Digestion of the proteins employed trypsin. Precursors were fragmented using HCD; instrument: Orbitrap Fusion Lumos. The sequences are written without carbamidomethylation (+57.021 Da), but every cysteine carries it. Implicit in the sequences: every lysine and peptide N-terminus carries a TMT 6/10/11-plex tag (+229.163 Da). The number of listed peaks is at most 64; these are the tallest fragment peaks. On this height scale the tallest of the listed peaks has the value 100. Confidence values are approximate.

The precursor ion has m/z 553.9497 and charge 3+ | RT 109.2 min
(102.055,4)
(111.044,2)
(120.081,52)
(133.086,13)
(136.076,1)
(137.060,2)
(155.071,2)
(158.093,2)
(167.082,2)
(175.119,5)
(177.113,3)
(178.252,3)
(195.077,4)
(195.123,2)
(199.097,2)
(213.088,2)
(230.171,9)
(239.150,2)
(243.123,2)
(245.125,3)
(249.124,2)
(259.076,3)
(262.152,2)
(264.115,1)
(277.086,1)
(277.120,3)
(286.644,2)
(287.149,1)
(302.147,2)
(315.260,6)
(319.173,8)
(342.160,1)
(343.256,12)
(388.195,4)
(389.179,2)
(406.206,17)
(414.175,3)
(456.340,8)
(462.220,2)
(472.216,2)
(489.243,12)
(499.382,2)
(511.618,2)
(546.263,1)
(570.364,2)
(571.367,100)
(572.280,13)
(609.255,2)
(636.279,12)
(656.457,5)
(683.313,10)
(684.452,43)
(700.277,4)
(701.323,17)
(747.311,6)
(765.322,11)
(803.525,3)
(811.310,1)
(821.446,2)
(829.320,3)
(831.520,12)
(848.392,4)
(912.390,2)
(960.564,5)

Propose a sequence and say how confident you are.
ILDLFEM(ox)M(ox)SGSR (firm, 99%)

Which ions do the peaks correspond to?
102.055 imm. E; 120.081 imm. F; 158.093 y1-NH3; 175.119 y1; 230.171 cleaved tag; 245.125 y2-NH3; 249.124 int FE-CO; 259.076 int EM(ox)-H2O; 262.152 y2; 277.086 int EM(ox); 277.120 int FE; 302.147 y3-NH3; 315.260 a1; 319.173 y3; 343.256 b1; 388.195 y4-H2O; 389.179 y4-NH3; 406.206 y4; 456.340 b2; 489.243 y5-CH4SO; 571.367 b3; 636.279 y6-CH4SO; 656.457 a4; 684.452 b4; 700.277 y6; 765.322 y7-CH4SO; 803.525 a5; 811.310 y7-H2O; 829.320 y7; 831.520 b5; 912.390 y8-CH4SO; 960.564 b6

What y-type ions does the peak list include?
y1, y2, y3, y4, y6 and y7.

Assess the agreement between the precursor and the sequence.
The calculated m/z comes out at 553.9476, for an error of +3.7 ppm.

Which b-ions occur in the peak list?
b1, b2, b3, b4, b5 and b6.

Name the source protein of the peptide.
NADH-quinone oxidoreductase subunit D (nuoD, Q24UB8), residues 142 to 153.